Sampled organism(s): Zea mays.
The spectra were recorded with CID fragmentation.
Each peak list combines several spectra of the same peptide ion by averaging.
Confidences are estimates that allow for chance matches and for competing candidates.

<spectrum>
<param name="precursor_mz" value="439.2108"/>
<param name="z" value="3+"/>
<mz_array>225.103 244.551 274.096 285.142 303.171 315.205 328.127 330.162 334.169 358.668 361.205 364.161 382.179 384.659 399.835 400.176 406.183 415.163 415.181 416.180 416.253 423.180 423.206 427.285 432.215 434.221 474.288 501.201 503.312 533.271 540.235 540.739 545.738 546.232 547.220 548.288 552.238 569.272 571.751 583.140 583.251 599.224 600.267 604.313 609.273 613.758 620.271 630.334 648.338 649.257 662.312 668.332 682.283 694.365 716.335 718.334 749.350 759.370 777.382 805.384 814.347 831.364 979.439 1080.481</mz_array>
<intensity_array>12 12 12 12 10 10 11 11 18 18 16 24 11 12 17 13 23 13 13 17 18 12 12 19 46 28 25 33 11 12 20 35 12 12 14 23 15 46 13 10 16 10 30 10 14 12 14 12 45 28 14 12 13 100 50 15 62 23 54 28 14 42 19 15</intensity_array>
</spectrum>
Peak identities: y2 (303.171); y3 (432.215); y4 (569.272); y4^2 (285.142); y5 (716.335); y5^2 (358.668); y6 (831.364); y6^2 (416.180); y8^2 (540.235); y9^3 (406.183); b5 (600.267); y3-NH3 (415.181); y4-NH3 (552.238); y6-NH3 (814.347); internal HTFD (501.201); internal FDFH (547.220)
Potential peptides: {"VHTFDFHEQR": 0.99}
Backbone bonds with an ion: 7 of 9
Residues whose order the peaks leave open: T3-F4, Q9-R10